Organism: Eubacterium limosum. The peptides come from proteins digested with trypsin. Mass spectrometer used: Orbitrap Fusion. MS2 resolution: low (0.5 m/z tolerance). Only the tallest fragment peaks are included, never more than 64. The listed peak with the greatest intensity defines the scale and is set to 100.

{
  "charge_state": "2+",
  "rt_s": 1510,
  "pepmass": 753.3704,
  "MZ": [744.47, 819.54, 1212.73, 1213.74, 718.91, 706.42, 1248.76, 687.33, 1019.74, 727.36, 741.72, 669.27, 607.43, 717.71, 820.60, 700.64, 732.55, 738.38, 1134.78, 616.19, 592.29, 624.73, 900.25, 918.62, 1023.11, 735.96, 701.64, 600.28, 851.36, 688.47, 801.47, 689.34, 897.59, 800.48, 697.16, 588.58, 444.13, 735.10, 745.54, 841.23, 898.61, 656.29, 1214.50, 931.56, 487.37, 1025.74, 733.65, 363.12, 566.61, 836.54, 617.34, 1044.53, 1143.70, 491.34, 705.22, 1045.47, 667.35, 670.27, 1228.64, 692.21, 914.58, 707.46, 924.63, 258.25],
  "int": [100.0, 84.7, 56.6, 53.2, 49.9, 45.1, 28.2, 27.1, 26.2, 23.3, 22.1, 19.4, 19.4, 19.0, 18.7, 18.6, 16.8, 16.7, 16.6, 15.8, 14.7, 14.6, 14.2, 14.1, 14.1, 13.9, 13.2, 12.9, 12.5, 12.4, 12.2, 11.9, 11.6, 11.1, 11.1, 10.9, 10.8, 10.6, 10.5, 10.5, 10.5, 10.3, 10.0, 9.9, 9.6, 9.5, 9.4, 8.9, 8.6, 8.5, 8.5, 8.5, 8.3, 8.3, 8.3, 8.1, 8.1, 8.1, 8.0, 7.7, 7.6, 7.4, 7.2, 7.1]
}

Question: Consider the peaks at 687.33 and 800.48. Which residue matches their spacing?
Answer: The observed gap, 113.15, agrees with the residue mass of leucine or isoleucine (L/I), 113.08.

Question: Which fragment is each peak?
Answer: 363.12 = y3 | 491.34 = y4 | 592.29 = y5 | 706.42 = y6 | 819.54 = y7 | 918.62 = y8 | 1019.74 = y9 | 1134.78 = y10 | 1248.76 = y12 | 258.25 = b2 | 487.37 = b5 | 687.33 = b7 | 800.48 = b8 | 914.58 = b9 | 1143.70 = b11 | 897.59 = b9-NH3 | 744.47 = p-H2O++ | 688.47 = b7 isotope | 707.46 = y6 isotope | 820.60 = y7 isotope

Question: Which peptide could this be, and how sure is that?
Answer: AWGGDTVLNTQTSR [99%]

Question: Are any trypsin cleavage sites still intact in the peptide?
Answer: Count: 0.